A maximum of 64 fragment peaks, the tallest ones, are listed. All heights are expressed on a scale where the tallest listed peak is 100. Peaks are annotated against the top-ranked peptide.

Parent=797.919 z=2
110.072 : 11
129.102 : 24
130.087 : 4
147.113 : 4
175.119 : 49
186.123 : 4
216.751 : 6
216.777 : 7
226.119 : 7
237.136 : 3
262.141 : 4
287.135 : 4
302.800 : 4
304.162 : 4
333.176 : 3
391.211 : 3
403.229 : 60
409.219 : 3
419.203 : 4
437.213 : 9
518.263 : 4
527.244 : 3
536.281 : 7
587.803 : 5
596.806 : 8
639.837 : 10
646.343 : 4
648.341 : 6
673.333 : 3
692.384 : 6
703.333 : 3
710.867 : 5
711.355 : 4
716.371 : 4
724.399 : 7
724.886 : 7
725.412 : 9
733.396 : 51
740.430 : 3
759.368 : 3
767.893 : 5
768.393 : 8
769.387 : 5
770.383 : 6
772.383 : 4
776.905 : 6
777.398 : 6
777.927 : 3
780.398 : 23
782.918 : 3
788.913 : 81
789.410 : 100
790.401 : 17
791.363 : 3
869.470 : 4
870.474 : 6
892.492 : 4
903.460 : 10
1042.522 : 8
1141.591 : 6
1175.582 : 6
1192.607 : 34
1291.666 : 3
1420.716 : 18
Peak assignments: 175.119 is y1, 304.162 is y2, 403.229 is y3, 518.263 is y4, 703.333 is y6, 903.460 is y8, 648.341 is y11 2+, 733.396 is y13 2+, 437.213 is b4, 536.281 is b5, 692.384 is b6, 892.492 is b8, 1192.607 is b11, 596.806 is b11 2+, 1291.666 is b12, 646.343 is b12 2+, 1420.716 is b13, 710.867 is b13 2+, 287.135 is y2-NH3, 1042.522 is y9-NH3, 1141.591 is y10-NH3, 639.837 is y11-NH3 2+, 724.399 is y13-H2O 2+, 724.886 is y13-NH3 2+, 419.203 is b4-H2O, 1175.582 is b11-NH3, 587.803 is b11-H2O 2+, 409.219 is a4, 788.913 is parent-H2O 2+, 789.410 is parent-NH3 2+, 237.136 is internal HV, 110.072 is H immonium
Likeliest peptide: EGIHVRLSGQDVER (99%)
Modified residues: none
Elemental formula: C66H111N23O23
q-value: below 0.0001
Precursor neutral mass: 1593.823 Da

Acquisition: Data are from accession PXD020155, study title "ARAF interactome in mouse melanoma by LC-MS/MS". The sample analysed here came from Mus musculus. Protease used: trypsin. Which instrument and fragmentation? Q Exactive HF-X and HCD.